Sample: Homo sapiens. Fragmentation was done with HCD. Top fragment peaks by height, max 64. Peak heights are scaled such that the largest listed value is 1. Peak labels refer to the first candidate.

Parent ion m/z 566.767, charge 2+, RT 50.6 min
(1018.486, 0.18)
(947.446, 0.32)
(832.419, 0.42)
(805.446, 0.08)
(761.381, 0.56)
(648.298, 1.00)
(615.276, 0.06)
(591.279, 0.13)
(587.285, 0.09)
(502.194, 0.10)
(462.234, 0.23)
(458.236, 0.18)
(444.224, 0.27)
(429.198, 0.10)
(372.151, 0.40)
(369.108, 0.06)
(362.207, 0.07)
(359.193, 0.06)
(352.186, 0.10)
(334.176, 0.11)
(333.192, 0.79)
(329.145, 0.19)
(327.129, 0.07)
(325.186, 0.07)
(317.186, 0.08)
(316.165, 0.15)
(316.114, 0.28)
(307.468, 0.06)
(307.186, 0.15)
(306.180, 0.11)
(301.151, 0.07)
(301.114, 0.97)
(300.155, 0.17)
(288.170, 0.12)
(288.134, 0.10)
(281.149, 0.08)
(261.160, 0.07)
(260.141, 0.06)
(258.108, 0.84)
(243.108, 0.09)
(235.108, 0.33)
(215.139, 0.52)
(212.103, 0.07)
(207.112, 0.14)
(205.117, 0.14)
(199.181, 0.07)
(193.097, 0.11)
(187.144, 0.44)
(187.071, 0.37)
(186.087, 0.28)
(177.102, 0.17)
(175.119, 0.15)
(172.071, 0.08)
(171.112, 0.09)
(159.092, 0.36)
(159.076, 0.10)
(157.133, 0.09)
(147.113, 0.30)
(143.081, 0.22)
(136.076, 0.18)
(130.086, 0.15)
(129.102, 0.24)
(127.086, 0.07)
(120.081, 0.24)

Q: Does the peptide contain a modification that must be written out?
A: Affirmative: carbamylation on the N-terminus.

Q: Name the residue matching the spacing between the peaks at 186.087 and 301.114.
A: Delta = 115.027; match: aspartate (D) (residue mass 115.027).

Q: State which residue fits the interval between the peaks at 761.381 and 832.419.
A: The observed gap, 71.038, agrees with the residue mass of alanine (A), 71.037.

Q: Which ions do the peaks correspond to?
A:
* 129.10 = y1-H2O
* 130.09 = y1-NH3
* 147.11 = y1
* 159.08 = int. AD-CO
* 159.09 = immonium W
* 171.11 = int. LG
* 186.09 = b2
* 187.07 = int. AD
* 258.11 = int. ADA
* 300.16 = int. DAL
* 301.11 = b3
* 316.11 = int. GEE
* 316.17 = y2-NH3
* 333.19 = y2
* 372.15 = b4
* 429.20 = int. LGEE
* 444.22 = y3-H2O
* 462.23 = y3
* 502.19 = int. GEEW
* 591.28 = y4
* 648.30 = y5
* 761.38 = y6
* 832.42 = y7
* 947.45 = y8
* 1018.49 = y9

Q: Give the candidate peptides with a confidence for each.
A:
  (carb)-AADALGEEWK | 0.99

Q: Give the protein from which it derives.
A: Small ribosomal subunit protein eS6 (RPS6, P62753), residues 37 to 46.

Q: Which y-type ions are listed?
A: y1, y2, y3, y4, y5, y6, y7, y8 and y9.

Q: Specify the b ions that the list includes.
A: b2, b3 and b4.